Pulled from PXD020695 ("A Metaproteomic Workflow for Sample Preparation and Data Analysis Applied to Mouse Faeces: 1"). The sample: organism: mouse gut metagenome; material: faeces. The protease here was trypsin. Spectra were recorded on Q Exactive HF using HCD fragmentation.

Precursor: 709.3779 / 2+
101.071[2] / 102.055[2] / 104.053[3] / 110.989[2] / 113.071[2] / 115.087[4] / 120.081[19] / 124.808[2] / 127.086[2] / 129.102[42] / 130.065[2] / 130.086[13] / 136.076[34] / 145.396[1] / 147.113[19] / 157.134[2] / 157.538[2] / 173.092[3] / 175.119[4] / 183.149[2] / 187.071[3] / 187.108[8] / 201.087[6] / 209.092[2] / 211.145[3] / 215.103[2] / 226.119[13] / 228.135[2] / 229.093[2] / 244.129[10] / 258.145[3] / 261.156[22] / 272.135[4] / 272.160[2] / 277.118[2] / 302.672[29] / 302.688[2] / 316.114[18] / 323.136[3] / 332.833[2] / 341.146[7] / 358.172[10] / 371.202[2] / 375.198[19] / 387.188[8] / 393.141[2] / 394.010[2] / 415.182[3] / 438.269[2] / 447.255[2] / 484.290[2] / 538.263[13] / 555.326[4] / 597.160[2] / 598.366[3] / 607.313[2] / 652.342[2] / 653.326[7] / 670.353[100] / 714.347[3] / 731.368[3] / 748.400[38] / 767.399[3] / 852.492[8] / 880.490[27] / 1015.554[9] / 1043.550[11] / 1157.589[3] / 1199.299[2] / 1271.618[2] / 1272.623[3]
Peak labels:
147.113 y1 +K
261.156 y2 +N
375.198 y3 +N
538.263 y4 +Y
748.400 y6 +PI
272.135 b2 +RD
371.202 b3 +V
484.290 b4 +L
555.326 b5 +A
670.353 b6 +D
767.399 b7 +P
880.490 b8 +I
1043.550 b9 +Y
1157.589 b10 +N
129.102 y1-H2O
130.086 y1-NH3
244.129 y2-NH3
358.172 y3-NH3
731.368 y6-NH3
652.342 b6-H2O
653.326 b6-NH3
852.492 a8
1015.554 a9
183.149 int PI-CO
187.071 int AD
187.108 int DV-CO
211.145 int PI
215.103 int DV
229.093 int NN
136.076 imm(Y)
Top candidate: RDVLADPIYNNK
Certainty: 0.99
Close rivals: n/a
PTMs: none; Chemical formula: C62H100N18O20; Calculated mass: 1416.7361 Da; Matched intensity: 70%; Bond coverage: 10 of 11; Observed mass: 1416.741 Da